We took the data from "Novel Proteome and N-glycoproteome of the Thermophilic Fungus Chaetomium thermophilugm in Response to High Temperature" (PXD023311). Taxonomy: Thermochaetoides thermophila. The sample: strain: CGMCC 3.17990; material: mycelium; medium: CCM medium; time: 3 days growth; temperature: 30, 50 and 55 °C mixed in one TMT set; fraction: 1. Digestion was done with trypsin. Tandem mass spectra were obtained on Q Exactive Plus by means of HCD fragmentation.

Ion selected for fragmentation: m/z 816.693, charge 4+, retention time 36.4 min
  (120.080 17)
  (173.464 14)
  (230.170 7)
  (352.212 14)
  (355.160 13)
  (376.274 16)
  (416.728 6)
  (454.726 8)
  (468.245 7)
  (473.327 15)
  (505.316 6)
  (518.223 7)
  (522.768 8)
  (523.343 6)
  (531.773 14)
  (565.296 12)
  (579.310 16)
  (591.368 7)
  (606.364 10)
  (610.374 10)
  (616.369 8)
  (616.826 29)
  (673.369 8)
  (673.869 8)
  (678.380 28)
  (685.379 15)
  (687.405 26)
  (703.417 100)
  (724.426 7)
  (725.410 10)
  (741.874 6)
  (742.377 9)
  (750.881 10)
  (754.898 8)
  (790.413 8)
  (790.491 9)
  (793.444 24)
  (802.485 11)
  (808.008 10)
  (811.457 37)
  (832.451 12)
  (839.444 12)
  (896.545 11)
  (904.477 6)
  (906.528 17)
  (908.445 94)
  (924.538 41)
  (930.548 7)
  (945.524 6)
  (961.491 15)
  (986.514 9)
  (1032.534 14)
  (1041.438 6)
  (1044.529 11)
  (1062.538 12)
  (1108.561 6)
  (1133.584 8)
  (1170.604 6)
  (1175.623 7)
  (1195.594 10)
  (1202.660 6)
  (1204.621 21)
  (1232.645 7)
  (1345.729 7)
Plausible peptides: {"(+229.16)-AAAANGFETIGLYAAAVVAANSAQVPTEK(+229.16)": 0.99}
Mods: a TMT 6/10/11-plex tag on the N-terminus and a TMT 6/10/11-plex tag on K29; Formula: C140[13C]8H237N35[15N]2O45; Calculated monoisotopic mass: 3262.7603 Da; Protein's organism: Chaetomium thermophilum; Neutral mass: 3262.743 Da
Peak labels: imm F 120.080, cleaved tag 230.170, y4++ 352.212, y1+ 376.274, y2+ 505.316, y3+ 606.364, b6+ 685.379, y4+ 703.417, y5+ 802.485, b7+ 832.451, y6+ 930.548, b8+ 961.491, b9-H2O+ 1044.529, b9+ 1062.538, b10+ 1175.623, y9+ 1202.660, b11+ 1232.645, b12+ 1345.729